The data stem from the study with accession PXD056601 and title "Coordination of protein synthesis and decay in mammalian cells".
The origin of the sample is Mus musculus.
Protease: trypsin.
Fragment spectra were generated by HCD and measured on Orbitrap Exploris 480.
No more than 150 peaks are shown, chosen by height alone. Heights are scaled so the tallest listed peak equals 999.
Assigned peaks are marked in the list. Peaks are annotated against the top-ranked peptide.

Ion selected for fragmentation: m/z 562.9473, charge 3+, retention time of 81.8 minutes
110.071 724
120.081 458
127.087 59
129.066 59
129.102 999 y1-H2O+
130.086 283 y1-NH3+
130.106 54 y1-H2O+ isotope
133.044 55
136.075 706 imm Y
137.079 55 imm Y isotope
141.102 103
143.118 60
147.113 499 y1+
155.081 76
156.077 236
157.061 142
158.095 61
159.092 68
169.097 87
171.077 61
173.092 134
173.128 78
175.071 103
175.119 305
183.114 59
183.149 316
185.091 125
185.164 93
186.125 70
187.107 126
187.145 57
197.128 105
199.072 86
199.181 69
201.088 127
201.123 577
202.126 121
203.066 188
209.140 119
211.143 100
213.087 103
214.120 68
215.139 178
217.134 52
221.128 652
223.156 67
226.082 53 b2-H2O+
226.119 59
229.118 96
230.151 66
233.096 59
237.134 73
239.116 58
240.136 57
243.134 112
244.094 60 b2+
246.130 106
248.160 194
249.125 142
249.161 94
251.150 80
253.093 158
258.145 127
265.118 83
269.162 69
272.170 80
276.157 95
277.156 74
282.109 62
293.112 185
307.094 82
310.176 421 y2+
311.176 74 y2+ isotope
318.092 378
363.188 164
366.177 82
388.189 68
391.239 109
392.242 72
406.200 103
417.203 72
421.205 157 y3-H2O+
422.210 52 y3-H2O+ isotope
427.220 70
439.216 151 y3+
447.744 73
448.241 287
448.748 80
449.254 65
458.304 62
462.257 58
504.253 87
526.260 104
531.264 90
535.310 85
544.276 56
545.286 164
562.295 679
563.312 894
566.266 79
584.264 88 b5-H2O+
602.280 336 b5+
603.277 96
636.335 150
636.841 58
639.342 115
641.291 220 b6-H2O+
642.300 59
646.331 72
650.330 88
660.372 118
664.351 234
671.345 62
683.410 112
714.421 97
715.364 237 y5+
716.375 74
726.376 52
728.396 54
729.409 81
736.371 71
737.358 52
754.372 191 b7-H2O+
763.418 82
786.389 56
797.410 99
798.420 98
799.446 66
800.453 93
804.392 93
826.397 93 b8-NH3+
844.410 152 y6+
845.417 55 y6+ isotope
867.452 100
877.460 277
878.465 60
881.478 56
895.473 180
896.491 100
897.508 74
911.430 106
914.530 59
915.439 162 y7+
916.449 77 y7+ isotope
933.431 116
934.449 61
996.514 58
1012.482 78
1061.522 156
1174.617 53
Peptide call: ENTKEGLAELYEYK
Conf.: very strong
Could also be: n/a
Modifications: none | Bonds covered: 8 of 13 | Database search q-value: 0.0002 | Protein match: Cytoskeleton-associated protein 5 (Ckap5, A2AGT5) | Species: Mus musculus | Precursor neutral mass: 1685.820 Da | Order taken from the database: E1-N2, T3-E5, G6-L7, L10-Y11